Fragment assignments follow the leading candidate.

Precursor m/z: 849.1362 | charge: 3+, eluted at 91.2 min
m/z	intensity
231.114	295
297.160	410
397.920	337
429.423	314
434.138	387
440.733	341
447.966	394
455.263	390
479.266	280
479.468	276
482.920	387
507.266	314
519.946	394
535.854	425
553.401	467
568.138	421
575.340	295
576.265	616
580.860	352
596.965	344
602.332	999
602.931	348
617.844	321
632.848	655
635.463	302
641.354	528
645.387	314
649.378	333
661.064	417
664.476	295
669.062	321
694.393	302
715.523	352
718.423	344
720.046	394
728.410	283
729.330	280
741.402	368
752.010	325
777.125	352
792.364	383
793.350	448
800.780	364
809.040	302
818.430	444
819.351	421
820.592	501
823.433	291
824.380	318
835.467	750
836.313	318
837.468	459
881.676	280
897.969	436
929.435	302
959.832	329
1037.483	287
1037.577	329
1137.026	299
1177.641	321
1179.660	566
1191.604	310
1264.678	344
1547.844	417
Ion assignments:
mz,ion
602.332,b6
632.848,y11^2
455.263,b5
1264.678,y11
1177.641,y10
Suggested sequence: QGVAVFPAQGVQVSPSYLDLLQTK, 60%; else anything else, 40%
Measured neutral mass: 2544.387 Da

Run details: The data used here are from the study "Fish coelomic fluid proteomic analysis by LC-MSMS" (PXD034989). Proteins were proteolysed with trypsin. MS instrument: timsTOF Pro.